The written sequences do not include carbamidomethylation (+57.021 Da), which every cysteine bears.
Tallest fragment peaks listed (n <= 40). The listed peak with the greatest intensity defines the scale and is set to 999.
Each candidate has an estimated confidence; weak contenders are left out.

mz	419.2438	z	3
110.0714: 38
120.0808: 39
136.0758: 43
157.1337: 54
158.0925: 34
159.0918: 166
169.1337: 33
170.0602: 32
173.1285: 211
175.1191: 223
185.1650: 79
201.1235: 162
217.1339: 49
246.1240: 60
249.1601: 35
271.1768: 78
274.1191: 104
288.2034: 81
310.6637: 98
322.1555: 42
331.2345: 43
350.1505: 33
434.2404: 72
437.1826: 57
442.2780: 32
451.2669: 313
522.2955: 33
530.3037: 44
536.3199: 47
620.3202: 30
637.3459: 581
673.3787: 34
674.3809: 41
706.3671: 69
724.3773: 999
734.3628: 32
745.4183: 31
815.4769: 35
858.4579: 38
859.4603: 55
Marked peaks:
- 331.2345: y2 +KK(prop)
- 815.4769: y6
- 530.3037: y8++ +PF
- 169.1337: a2
- 110.0714: H immonium
- 120.0808: F immonium
Possible identities:
  VPPFTFHVKK(prop) | 20%
  VPPFTFHVK(prop)K | 5%
  anything else | 75%
Neutral mass: 1254.710 Da

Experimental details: Species listed for the study: Escherichia coli and Homo sapiens. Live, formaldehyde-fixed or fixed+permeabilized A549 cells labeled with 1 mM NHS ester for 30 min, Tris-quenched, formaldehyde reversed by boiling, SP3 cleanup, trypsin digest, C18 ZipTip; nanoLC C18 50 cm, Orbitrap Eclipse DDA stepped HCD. Sample details: strain: A549; material: cells; treatment: 4% formaldehyde fixation; dose: 1 mM labeling reagent; time: 30 min labeling; medium: Ham's F-12K with 10% FBS. The digesting enzyme was trypsin. How were the spectra acquired? On Orbitrap Eclipse, using HCD.